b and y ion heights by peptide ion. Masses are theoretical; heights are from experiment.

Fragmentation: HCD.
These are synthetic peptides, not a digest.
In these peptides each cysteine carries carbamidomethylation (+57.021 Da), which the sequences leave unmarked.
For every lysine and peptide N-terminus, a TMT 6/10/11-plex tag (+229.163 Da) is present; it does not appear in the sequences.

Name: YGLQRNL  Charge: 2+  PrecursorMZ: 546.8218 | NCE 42
132.102 [0.08] "y1+",
246.145 [0.06] "y2+",
393.234 [0.28] "b1+",
402.246 [0.08] "y3+",
424.253 [0.35] "b5++",
450.255 [0.78] "b2+",
481.274 [0.11] "b6++",
530.305 [0.10] "y4+",
563.339 [1.00] "b3+",
643.389 [0.04] "y5+",
691.398 [0.47] "b4+",
700.410 [0.25] "y6+"

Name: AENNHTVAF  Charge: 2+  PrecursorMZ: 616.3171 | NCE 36
166.086 [0.05] "y1+",
237.123 [0.06] "y2+",
301.207 [0.05] "b1+",
398.201 [0.69] "b5++",
430.250 [0.09] "b2+",
448.725 [0.75] "b6++",
498.259 [0.06] "b7++",
533.778 [0.08] "b8++",
544.293 [0.18] "b3+",
658.336 [1.00] "b4+",
795.395 [0.08] "b5+"

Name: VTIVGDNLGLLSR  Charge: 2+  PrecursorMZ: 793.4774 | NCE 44
175.119 [0.36] "y1+",
262.151 [0.09] "y2+",
329.239 [0.49] "b1+",
375.235 [0.05] "y3+",
430.286 [0.57] "b2+",
488.319 [0.05] "y4+",
543.370 [0.34] "b3+",
545.341 [0.07] "y5+",
642.439 [0.25] "b4+",
658.425 [0.09] "y6+",
699.460 [0.13] "b5+",
772.468 [1.00] "y7+",
814.487 [0.15] "b6+",
887.495 [0.13] "y8+",
928.530 [0.21] "b7+",
944.516 [0.11] "y9+",
1041.614 [0.03] "b8+",
1043.584 [0.07] "y10+",
1098.636 [0.07] "b9+",
1156.668 [0.04] "y11+",
1257.716 [0.08] "y12+"

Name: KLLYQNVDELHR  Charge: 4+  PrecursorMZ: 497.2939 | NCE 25
156.593 [0.02] "y2++",
175.119 [0.06] "y1+",
213.135 [0.02] "y3++",
277.656 [0.03] "y4++",
312.178 [0.09] "y2+",
335.169 [0.07] "y5++",
350.760 [0.03] "b2++",
384.704 [0.06] "y6++",
407.302 [0.32] "b3++",
425.262 [0.12] "y3+",
441.725 [0.02] "y7++",
488.833 [0.43] "b4++",
552.863 [0.54] "b5++",
554.305 [0.18] "y4+",
604.685 [0.01] "b11+++",
609.884 [1.00] "b6++",
659.418 [0.08] "b7++",
669.331 [0.74] "y5+",
716.932 [0.09] "b8++",
768.400 [0.08] "y6+",
781.453 [0.07] "b9++",
837.995 [0.02] "b10++",
882.443 [0.06] "y7+"